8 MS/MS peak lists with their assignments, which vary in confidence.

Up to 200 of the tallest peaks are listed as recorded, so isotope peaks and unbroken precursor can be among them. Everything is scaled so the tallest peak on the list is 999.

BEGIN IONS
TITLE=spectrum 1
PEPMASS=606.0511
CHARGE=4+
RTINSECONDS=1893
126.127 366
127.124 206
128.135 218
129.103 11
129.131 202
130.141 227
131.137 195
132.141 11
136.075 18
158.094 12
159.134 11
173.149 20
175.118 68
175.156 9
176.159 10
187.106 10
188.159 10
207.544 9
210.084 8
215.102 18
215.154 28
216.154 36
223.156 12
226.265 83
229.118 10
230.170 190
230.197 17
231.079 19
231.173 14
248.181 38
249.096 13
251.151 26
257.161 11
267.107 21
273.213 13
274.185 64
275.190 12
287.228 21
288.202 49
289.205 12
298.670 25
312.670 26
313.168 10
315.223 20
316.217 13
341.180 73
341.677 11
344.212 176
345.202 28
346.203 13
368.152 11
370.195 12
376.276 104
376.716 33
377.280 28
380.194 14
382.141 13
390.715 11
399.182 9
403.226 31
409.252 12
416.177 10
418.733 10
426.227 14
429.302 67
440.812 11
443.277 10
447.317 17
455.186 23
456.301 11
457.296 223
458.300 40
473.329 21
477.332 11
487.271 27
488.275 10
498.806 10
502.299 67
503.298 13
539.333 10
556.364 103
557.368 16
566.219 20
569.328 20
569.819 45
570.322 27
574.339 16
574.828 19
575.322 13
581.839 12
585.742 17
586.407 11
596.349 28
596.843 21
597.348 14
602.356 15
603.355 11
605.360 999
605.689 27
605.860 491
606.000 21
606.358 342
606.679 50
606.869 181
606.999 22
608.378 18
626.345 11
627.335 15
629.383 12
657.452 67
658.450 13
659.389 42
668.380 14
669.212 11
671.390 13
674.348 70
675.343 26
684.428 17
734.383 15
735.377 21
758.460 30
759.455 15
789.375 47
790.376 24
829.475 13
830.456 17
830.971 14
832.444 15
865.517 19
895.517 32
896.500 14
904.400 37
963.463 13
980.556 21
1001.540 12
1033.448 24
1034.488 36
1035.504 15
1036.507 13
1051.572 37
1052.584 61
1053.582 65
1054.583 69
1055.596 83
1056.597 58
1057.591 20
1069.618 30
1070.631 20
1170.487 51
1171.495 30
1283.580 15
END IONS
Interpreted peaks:
175.12 → y1
274.19 → y2
403.23 → y3
502.30 → y4
674.35 → y6
789.38 → y7
904.40 → y8
1033.45 → y9
1170.49 → y10
585.74 → y10²⁺
1283.58 → y11
344.21 → b1
457.30 → b2
556.36 → b3
684.43 → b4
1001.54 → b7
626.35 → b9²⁺
158.09 → y1-NH3
257.16 → y2-NH3
539.33 → b3-NH3
316.22 → a1
429.30 → a2
380.19 → internal-EHL
455.19 → internal-STEH
230.17 → tag ion
126.13 → reporter ion
127.12 → reporter ion
128.14 → reporter ion
129.13 → reporter ion
130.14 → reporter ion
131.14 → reporter ion
132.14 → reporter ion iso1
231.17 → tag ion iso1
275.19 → y2 iso1
458.30 → b2 iso1
503.30 → y4 iso1
557.37 → b3 iso1
790.38 → y7 iso1
1171.50 → y10 iso1
Sequence: [+229.1629]-NIVQSTEHLHEDN[+0.9840]GDVEVR - 99%
Modified residues: a TMT 6/10/11-plex tag on the N-terminus and deamidation on N13
Intensity explained: 39%

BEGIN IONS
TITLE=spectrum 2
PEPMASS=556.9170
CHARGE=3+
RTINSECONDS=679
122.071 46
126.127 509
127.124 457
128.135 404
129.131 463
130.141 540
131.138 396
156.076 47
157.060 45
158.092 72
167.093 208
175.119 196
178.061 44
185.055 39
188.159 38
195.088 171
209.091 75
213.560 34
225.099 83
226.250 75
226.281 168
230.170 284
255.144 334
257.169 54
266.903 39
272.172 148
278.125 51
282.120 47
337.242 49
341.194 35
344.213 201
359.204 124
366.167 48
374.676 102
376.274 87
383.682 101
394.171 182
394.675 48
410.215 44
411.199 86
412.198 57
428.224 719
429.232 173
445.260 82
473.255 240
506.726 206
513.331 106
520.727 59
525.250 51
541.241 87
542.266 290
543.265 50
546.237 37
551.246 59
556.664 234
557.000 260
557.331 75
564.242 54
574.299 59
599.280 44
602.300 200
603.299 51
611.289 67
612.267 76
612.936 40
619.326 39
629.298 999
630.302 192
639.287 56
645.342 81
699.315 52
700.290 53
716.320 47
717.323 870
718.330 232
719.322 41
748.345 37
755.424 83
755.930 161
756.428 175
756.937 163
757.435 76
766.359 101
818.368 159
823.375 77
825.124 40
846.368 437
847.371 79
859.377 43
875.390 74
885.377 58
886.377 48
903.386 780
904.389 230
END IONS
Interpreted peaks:
175.12 → y1
272.17 → y2
359.20 → y3
428.22 → y4
542.27 → y5
629.30 → y6
766.36 → y7
383.68 → y7²⁺
823.38 → y8
344.21 → b1
473.26 → b2
602.30 → b3
717.32 → b4
846.37 → b5
903.39 → b6
520.73 → b7²⁺
564.24 → b8²⁺
158.09 → y1-NH3
255.14 → y2-NH3
341.19 → y3-H2O
410.22 → y4-H2O
411.20 → y4-NH3
611.29 → y6-H2O
612.27 → y6-NH3
748.35 → y7-H2O
374.68 → y7-H2O²⁺
699.32 → b4-H2O
700.29 → b4-NH3
885.38 → b6-H2O
445.26 → a2
574.30 → a3
818.37 → a5
875.39 → a6
551.25 → prec-NH3³⁺
157.06 → internal-S[-18.0106]S
167.09 → internal-GH-CO
195.09 → internal-GH
225.10 → internal-HS
282.12 → internal-GHS
230.17 → tag ion
126.13 → reporter ion
127.12 → reporter ion
128.14 → reporter ion
129.13 → reporter ion
130.14 → reporter ion
131.14 → reporter ion
543.27 → y5 iso1
603.30 → b3 iso1
630.30 → y6 iso1
718.33 → b4 iso1
847.37 → b5 iso1
886.38 → b6-H2O iso1
904.39 → b6 iso1
Sequence: [+229.1629]-NEEDEGHSNS[-18.0106]SPR - 75% or [+229.1629]-NEEDEGHSNSS[-18.0106]PR - 15%
Positional isomers that this scan does not fully resolve.

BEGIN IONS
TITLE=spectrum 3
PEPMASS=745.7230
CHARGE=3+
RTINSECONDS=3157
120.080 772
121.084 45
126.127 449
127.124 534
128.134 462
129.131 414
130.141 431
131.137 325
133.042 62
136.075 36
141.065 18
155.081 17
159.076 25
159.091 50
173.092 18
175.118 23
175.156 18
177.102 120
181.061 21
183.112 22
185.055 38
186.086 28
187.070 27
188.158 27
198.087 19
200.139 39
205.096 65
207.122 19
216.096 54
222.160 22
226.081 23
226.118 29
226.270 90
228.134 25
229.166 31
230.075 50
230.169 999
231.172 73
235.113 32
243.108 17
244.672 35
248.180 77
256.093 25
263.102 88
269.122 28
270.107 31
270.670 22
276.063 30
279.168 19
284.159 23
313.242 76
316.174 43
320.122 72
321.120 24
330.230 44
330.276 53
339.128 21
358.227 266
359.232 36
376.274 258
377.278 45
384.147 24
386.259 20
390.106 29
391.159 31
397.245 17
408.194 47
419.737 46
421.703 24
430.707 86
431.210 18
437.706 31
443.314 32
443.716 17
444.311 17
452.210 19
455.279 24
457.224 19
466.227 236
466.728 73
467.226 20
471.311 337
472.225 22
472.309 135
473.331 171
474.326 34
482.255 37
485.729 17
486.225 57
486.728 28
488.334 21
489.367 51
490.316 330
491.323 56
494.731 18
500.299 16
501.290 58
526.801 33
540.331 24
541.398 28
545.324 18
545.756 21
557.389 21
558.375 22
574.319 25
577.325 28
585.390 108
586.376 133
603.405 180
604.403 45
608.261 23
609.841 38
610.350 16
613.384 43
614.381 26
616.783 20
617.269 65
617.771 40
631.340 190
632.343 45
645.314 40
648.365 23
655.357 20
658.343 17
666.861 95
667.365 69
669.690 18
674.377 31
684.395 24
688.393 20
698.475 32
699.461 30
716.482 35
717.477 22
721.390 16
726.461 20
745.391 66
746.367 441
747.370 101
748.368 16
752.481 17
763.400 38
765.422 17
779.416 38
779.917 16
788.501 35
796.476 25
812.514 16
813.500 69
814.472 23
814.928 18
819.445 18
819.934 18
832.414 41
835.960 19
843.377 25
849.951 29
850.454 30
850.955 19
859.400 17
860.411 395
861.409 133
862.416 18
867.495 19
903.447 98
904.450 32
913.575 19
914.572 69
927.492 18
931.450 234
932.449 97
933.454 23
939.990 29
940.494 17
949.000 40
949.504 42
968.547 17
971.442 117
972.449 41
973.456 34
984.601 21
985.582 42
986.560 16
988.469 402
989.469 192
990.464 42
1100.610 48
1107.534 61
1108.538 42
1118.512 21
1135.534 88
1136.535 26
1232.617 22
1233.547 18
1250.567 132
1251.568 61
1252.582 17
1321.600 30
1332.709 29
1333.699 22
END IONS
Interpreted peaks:
376.27 → y1
490.32 → y2
603.41 → y3
716.48 → y4
813.50 → y5
985.58 → y7
1100.61 → y8
358.23 → b1
471.31 → b2
631.34 → b3
860.41 → b5
931.45 → b6
988.47 → b7
1135.53 → b8
1250.57 → b9
1321.60 → b10
472.31 → y2-H2O
585.39 → y3-H2O
586.38 → y3-NH3
698.48 → y4-H2O
699.46 → y4-NH3
796.48 → y5-NH3
843.38 → b5-NH3
971.44 → b7-NH3
1118.51 → b8-NH3
330.23 → a1
443.31 → a2
832.41 → a5
903.45 → a6
1107.53 → a8
155.08 → internal-AT-H2O
159.08 → internal-DA-CO
173.09 → internal-AT
177.10 → internal-GF-CO
186.09 → internal-NA
187.07 → internal-DA
200.14 → internal-LN-CO
205.10 → internal-GF
228.13 → internal-LN
230.08 → internal-DN
243.11 → internal-NAG
263.10 → internal-FD
270.11 → internal-ATN[-17.0265]
276.06 → internal-C[+57.0215]D
320.12 → internal-GFD
390.11 → internal-C[+57.0215]DN
391.16 → internal-AGFD
120.08 → immonium F
133.04 → immonium C(cam)
230.17 → tag ion
126.13 → reporter ion
127.12 → reporter ion
128.13 → reporter ion
129.13 → reporter ion
130.14 → reporter ion
131.14 → reporter ion
121.08 → immonium F iso1
231.17 → tag ion iso1
359.23 → b1 iso1
377.28 → y1 iso1
491.32 → y2 iso1
604.40 → y3 iso1
632.34 → b3 iso1
861.41 → b5 iso1
862.42 → b5 iso2
904.45 → a6 iso1
932.45 → b6 iso1
933.45 → b6 iso2
972.45 → b7-NH3 iso1
973.46 → b7-NH3 iso2
989.47 → b7 iso1
990.46 → b7 iso2
1108.54 → a8 iso1
1136.54 → b8 iso1
1251.57 → b9 iso1
1252.58 → b9 iso2
Sequence: [+229.1629]-QLC[+57.0215]DNAGFDATN[-17.0265]ILNK[+229.1629] - 75% or something else - 25%

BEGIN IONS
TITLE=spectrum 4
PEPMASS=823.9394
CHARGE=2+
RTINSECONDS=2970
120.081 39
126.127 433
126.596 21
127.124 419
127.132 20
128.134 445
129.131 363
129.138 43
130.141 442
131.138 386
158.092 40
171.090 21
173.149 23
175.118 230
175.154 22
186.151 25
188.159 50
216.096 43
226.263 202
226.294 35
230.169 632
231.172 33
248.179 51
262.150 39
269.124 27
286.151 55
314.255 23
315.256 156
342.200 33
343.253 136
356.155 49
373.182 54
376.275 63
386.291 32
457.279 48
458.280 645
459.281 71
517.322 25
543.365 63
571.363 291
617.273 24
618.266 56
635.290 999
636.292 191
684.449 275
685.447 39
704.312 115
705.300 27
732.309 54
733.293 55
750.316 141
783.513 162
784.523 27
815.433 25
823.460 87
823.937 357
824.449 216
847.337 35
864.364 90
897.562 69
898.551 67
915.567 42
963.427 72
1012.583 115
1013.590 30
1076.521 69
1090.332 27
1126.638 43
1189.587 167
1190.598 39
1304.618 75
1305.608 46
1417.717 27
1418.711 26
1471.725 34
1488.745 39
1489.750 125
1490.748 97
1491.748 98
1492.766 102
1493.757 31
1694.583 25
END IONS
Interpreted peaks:
175.12 → y1
635.29 → y6
750.32 → y7
864.36 → y8
963.43 → y9
1189.59 → y11
1304.62 → y12
343.25 → b1
458.28 → b2
571.36 → b3
684.45 → b4
783.51 → b5
897.56 → b6
1012.58 → b7
158.09 → y1-NH3
286.15 → y2-NH3
373.18 → y3-NH3
618.27 → y6-NH3
732.31 → y7-H2O
733.29 → y7-NH3
847.34 → y8-NH3
315.26 → a1
543.37 → a3
823.94 → prec²⁺
216.10 → internal-SQ
342.20 → internal-DIL
230.17 → tag ion
126.13 → reporter ion
127.12 → reporter ion
127.13 → reporter ion
128.13 → reporter ion
129.13 → reporter ion
129.14 → reporter ion
130.14 → reporter ion
131.14 → reporter ion
231.17 → tag ion iso1
459.28 → b2 iso1
636.29 → y6 iso1
685.45 → b4 iso1
784.52 → b5 iso1
1013.59 → b7 iso1
1190.60 → y11 iso1
Sequence: [+229.1629]-IDILVNN[+0.9840]GGMSQR - 99%
Modified residues: a TMT 6/10/11-plex tag on the N-terminus and deamidation on N7
Intensity explained: 79%

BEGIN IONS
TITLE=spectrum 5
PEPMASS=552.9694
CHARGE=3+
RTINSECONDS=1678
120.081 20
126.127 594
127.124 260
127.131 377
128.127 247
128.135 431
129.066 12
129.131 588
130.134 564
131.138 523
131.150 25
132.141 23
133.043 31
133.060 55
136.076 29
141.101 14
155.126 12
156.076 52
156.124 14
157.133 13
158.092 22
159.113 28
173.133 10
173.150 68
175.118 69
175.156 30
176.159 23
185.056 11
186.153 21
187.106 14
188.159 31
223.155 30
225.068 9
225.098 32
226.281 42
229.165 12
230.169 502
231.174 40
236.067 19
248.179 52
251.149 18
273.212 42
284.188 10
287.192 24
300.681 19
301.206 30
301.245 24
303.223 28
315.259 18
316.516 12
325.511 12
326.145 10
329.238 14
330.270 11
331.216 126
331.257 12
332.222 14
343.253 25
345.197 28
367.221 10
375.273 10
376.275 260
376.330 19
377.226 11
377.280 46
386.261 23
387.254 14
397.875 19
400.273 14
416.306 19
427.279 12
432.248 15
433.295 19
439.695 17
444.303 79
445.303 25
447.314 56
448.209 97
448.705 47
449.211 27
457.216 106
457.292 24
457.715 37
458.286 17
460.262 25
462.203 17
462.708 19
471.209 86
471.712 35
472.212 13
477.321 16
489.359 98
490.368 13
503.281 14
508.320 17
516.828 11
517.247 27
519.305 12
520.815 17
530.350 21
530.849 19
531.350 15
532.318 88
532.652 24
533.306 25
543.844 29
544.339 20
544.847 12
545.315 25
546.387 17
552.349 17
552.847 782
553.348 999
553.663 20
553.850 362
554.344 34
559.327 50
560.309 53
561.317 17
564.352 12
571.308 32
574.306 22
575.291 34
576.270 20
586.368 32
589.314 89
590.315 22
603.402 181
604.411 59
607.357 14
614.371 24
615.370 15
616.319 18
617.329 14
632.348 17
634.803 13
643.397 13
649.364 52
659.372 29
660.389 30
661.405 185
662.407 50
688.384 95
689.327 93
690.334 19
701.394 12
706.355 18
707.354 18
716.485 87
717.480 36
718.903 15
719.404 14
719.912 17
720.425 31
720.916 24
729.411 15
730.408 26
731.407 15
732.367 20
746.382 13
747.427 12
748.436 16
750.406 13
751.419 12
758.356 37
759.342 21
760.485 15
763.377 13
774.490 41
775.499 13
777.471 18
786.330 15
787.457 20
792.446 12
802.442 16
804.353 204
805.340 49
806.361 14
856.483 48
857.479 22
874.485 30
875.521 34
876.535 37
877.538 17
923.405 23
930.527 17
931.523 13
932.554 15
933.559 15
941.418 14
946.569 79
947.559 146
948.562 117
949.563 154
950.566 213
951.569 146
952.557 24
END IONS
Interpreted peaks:
376.28 → y1
489.36 → y2
603.40 → y3
716.49 → y4
427.28 → y5²⁺
331.22 → b1
460.26 → b2
574.31 → b3
689.33 → b4
804.35 → b5
941.42 → b6
471.21 → b6²⁺
586.37 → y3-NH3
950.57 → y6-H2O
923.41 → b6-H2O
462.20 → b6-H2O²⁺
303.22 → a1
230.17 → tag ion
126.13 → reporter ion
127.12 → reporter ion
127.13 → reporter ion
128.13 → reporter ion
128.14 → reporter ion
129.13 → reporter ion
130.13 → reporter ion
131.14 → reporter ion
131.15 → reporter ion
132.14 → reporter ion iso1
231.17 → tag ion iso1
332.22 → b1 iso1
377.28 → y1 iso1
462.71 → b6-H2O²⁺ iso1
471.71 → b6²⁺ iso1
472.21 → b6²⁺ iso2
604.41 → y3 iso1
690.33 → b4 iso1
951.57 → y6-H2O iso1
Sequence: [+229.1629]-TENN[+0.9840]DHINLK[+229.1629] - 60% or [+229.1629]-TEN[+0.9840]NDHINLK[+229.1629] - 40%
Positional isomers that this scan does not fully resolve.

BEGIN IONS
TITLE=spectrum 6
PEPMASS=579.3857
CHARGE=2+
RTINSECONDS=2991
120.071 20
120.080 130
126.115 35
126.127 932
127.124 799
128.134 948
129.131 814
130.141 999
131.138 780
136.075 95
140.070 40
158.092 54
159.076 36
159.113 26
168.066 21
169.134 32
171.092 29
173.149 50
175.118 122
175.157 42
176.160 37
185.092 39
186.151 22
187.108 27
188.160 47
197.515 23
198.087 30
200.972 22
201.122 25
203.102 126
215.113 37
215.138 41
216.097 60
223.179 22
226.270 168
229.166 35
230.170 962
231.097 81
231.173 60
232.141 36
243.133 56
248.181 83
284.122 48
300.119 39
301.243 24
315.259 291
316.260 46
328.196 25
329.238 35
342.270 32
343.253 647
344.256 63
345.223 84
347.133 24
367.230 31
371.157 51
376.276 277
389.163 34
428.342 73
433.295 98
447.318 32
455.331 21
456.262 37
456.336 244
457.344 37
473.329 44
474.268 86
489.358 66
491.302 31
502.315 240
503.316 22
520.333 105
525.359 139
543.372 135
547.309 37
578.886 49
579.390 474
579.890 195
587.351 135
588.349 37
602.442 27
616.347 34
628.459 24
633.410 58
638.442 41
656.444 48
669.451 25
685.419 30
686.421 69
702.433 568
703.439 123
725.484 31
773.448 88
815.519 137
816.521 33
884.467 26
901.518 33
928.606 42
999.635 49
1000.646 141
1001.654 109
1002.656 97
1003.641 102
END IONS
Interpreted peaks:
376.28 → y1
433.30 → y2
520.33 → y3
633.41 → y4
702.43 → y5
815.52 → y6
343.25 → b1
456.34 → b2
525.36 → b3
638.44 → b4
725.48 → b5
502.32 → y3-H2O
315.26 → a1
428.34 → a2
201.12 → internal-IS
230.17 → tag ion
126.12 → reporter ion
126.13 → reporter ion
127.12 → reporter ion
128.13 → reporter ion
129.13 → reporter ion
130.14 → reporter ion
131.14 → reporter ion
231.17 → tag ion iso1
316.26 → a1 iso1
344.26 → b1 iso1
457.34 → b2 iso1
503.32 → y3-H2O iso1
703.44 → y5 iso1
816.52 → y6 iso1
Sequence: [+229.1629]-LLS[-18.0106]ISGK[+229.1629] - 50% or [+229.1629]-LLS[-18.0106]LSGK[+229.1629] - 20% or [+229.1629]-LLSIS[-18.0106]GK[+229.1629] - 15%

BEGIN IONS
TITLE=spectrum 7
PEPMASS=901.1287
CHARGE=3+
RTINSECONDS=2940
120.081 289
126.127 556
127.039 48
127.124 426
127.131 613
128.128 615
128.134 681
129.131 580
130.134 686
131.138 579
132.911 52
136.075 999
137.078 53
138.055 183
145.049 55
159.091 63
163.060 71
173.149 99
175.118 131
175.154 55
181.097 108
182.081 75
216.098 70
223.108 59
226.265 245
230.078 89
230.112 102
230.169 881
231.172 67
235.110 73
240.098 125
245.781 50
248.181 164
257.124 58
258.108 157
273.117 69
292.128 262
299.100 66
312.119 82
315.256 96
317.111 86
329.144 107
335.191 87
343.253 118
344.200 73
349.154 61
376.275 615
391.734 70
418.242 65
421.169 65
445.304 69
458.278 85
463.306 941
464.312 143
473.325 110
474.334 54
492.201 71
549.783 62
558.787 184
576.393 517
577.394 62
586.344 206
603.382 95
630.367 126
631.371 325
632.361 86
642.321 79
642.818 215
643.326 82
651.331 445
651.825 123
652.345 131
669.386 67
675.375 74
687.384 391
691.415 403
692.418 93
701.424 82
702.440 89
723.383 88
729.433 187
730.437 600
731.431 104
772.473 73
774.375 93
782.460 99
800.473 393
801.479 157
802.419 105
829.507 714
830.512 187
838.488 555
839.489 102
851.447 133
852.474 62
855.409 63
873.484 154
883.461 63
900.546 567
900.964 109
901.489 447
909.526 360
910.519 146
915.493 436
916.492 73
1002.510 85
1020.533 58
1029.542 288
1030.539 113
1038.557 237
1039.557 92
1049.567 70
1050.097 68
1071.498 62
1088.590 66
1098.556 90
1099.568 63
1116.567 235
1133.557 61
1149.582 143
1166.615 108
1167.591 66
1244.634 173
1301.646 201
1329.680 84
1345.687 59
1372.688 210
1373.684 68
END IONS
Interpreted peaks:
376.28 → y1
463.31 → y2
576.39 → y3
691.42 → y4
838.49 → y5
909.53 → y6
1038.56 → y7
1166.62 → y8
1329.68 → y9
458.28 → b1
586.34 → b2
687.38 → b3
344.20 → b3²⁺
800.47 → b4
915.49 → b5
1029.54 → b6
1116.57 → b7
558.79 → b7²⁺
1244.63 → b8
1301.65 → b9
651.33 → b9²⁺
1372.69 → b10
445.30 → y2-H2O
1020.53 → y7-H2O
1149.58 → y8-NH3
669.39 → b3-H2O
335.19 → b3-H2O²⁺
782.46 → b4-H2O
391.73 → b4-H2O²⁺
1098.56 → b7-H2O
549.78 → b7-H2O²⁺
642.32 → b9-H2O²⁺
642.82 → b9-NH3²⁺
772.47 → a4
216.10 → internal-SQ
230.08 → internal-DN
230.11 → internal-QT
240.10 → internal-QE-H2O
257.12 → internal-QGA
258.11 → internal-QE
273.12 → internal-SQG
292.13 → internal-YQ
299.10 → internal-DNS-H2O
317.11 → internal-DNS
329.14 → internal-QEA
421.17 → internal-YQE
120.08 → immonium F
136.08 → immonium Y
230.17 → tag ion
126.13 → reporter ion
127.12 → reporter ion
127.13 → reporter ion
128.13 → reporter ion
128.13 → reporter ion
129.13 → reporter ion
130.13 → reporter ion
131.14 → reporter ion
137.08 → immonium Y iso1
231.17 → tag ion iso1
464.31 → y2 iso1
577.39 → y3 iso1
692.42 → y4 iso1
801.48 → b4 iso1
839.49 → y5 iso1
916.49 → b5 iso1
1030.54 → b6 iso1
1039.56 → y7 iso1
1099.57 → b7-H2O iso1
1373.68 → b10 iso1
Sequence: [+229.1629]-K[+100.0160]QTIDNSQGAYQEAFDISK[+229.1629] - 90%
Modified residues: a TMT 6/10/11-plex tag on the N-terminus, succinylation on K1 and a TMT 6/10/11-plex tag on K19
Intensity explained: 69%

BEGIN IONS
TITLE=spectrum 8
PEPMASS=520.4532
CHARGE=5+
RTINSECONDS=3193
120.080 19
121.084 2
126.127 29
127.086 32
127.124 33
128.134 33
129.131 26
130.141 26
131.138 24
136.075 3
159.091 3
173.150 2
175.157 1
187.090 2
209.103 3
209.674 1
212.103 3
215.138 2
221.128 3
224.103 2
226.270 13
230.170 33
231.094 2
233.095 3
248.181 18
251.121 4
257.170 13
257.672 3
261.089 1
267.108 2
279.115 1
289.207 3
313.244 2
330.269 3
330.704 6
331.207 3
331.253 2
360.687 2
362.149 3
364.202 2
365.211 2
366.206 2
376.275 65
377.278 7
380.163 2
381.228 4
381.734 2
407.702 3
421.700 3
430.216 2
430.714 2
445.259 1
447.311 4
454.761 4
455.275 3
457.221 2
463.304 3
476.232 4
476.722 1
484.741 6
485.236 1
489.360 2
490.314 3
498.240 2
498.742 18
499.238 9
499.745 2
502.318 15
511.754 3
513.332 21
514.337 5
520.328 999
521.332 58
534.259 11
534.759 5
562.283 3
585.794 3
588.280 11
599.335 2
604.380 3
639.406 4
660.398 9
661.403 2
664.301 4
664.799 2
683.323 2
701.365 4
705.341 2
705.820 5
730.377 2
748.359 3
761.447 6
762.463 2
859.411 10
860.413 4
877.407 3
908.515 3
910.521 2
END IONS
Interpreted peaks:
376.28 → y1
513.33 → y2
257.17 → y2²⁺
660.40 → y3
330.70 → y3²⁺
761.45 → y4
381.23 → y4²⁺
908.52 → y5
454.76 → y5²⁺
585.79 → y7²⁺
730.38 → b4
859.41 → b5
498.74 → b6²⁺
534.26 → b7²⁺
664.30 → b9²⁺
705.82 → b10-H2O²⁺
209.10 → internal-HA
233.10 → internal-TM
251.12 → internal-MF-CO
261.09 → internal-ME
267.11 → internal-EH
279.12 → internal-MF
362.15 → internal-MFT-H2O
380.16 → internal-MFT
120.08 → immonium F
230.17 → tag ion
126.13 → reporter ion
127.12 → reporter ion
128.13 → reporter ion
129.13 → reporter ion
130.14 → reporter ion
131.14 → reporter ion
121.08 → immonium F iso1
257.67 → y2²⁺ iso1
331.21 → y3²⁺ iso1
377.28 → y1 iso1
514.34 → y2 iso1
534.76 → b7²⁺ iso1
661.40 → y3 iso1
664.80 → b9²⁺ iso1
860.41 → b5 iso1
Sequence: [+229.1629]-PSQM[+57.0215]EHAMETMMFTFHK[+229.1629] - 40% or [+229.1629]-PSQME[+57.0215]HAMETMMFTFHK[+229.1629] - 10% or something else - 50%
Positional isomers that this scan does not fully resolve.

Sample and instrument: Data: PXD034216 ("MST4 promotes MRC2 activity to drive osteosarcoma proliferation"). This sample is of Homo sapiens origin. Conditions of this sample: strain: SaOS-2; material: osteosarcoma cells; tmt mix: MST4 overexpression and empty vector control, three replicates each. Enzymatic digestion was performed using trypsin. Spectra were recorded on Orbitrap Fusion using HCD fragmentation.